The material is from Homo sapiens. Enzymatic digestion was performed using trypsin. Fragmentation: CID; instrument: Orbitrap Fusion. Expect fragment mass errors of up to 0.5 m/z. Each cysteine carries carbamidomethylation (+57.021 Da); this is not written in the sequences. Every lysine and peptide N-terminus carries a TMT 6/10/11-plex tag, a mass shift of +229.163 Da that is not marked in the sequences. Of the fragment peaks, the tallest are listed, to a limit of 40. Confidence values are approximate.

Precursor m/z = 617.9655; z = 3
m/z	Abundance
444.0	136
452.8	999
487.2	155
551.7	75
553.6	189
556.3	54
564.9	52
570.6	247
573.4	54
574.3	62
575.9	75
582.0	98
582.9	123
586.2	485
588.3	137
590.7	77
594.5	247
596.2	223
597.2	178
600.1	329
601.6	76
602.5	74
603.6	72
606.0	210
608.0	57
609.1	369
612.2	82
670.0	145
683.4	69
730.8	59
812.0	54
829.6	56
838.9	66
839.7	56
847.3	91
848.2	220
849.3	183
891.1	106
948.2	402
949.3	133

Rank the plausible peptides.
YYNYDSSSRPQSR
Match probability: 95%
Alternative assignments: none found

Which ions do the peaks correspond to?
y8^2 452.8, b2 556.3, b3 670.0, b5 948.2, b9^2 683.4, b8-18^2 596.2, y4 or y12^3 487.2, prec-18^3 612.2, b5 isotope 949.3

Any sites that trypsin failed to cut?
No missed sites.

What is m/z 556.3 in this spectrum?
m/z 556.3 is b2: the first 2 residues (YY), charge 1+.